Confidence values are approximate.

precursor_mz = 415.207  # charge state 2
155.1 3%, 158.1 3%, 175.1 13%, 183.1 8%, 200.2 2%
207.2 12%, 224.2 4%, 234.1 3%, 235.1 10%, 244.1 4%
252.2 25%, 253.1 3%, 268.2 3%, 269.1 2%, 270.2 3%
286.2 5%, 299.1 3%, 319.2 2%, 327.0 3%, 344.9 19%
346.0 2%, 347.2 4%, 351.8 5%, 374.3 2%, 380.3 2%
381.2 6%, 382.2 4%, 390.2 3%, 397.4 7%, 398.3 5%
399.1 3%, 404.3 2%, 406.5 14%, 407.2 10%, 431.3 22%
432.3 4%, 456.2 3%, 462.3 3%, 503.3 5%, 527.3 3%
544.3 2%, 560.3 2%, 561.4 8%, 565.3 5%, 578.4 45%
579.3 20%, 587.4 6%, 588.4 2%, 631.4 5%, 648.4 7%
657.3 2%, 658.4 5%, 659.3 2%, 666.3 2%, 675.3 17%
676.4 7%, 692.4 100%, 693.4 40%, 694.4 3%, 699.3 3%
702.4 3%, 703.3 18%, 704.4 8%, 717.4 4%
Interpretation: HNFGAQR
Estimated confidence: high
Share of listed intensity explained: 63%
Backbone bonds with an ion: 6 of 6
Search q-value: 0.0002
Observed mass: 828.399 Da
Residues the ladder does not order: none
What each peak is: 175.1 = y1 +R, 374.3 = y3 +AQ, 431.3 = y4 +G, 578.4 = y5 +F, 692.4 = y6 +N, 252.2 = b2 +HN, 456.2 = b4 +FG, 527.3 = b5 +A, 286.2 = y2-NH3, 561.4 = y5-NH3, 675.3 = y6-NH3, 234.1 = b2-H2O, 235.1 = b2-NH3, 381.2 = b3-H2O, 224.2 = a2, 406.5 = parent-H2O++, 432.3 = y4 M+1, 579.3 = y5 M+1, 676.4 = y6-NH3 M+1, 693.4 = y6 M+1

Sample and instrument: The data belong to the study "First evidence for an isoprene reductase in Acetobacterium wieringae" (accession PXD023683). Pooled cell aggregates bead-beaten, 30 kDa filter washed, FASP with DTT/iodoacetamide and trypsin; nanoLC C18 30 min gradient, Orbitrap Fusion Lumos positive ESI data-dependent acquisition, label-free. Proteolytic enzyme: trypsin. Measured on Orbitrap Fusion Lumos (HCD). Expect fragment mass errors of up to 0.5 m/z.